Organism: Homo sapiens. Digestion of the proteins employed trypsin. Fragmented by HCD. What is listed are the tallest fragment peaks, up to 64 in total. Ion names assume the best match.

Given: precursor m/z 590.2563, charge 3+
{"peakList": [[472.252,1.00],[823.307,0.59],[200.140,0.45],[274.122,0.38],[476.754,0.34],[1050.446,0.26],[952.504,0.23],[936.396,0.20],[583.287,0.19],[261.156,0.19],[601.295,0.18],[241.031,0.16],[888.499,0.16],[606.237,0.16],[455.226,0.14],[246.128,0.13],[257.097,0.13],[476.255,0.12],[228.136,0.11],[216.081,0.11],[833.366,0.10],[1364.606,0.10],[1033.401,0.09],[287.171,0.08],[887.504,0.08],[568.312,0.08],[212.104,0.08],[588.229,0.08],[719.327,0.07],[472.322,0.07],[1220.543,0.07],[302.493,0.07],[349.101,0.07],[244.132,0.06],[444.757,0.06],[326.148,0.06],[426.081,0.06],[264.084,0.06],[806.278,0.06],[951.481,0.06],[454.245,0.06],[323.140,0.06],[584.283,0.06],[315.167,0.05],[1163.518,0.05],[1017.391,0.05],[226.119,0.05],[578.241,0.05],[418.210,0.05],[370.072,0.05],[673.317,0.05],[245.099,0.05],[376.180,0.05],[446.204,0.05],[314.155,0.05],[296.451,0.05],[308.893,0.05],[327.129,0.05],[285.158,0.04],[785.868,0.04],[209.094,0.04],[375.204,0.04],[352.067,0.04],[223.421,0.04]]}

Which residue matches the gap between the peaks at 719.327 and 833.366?
The gap comes to 114.039. The residue that fits is asparagine (N), residue mass 114.043.

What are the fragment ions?
261.156: y2, 375.204: y3, 472.252: y4, 601.295: y5, 823.307: y6, 936.396: y7, 1050.446: y8, 1163.518: y9, 1220.543: y10, 1364.606: y12, 274.122: b2, 606.237: b6, 719.327: b7, 833.366: b8, 244.132: y2-NH3, 454.245: y4-H2O, 455.226: y4-NH3, 583.287: y5-H2O, 806.278: y6-NH3, 1033.401: y8-NH3, 588.229: b6-H2O, 246.128: a2, 578.241: a6, 200.140: internal-LN-CO, 212.104: internal-PN, 228.136: internal-LN, 285.158: internal-GLN, 315.167: internal-GSGL, 326.148: internal-PNN, 349.101: internal-C[+57.0215]MG

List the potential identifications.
{"LC[+57.0215]MGSGLNLC[+119.0041]EPNNK": "strong"}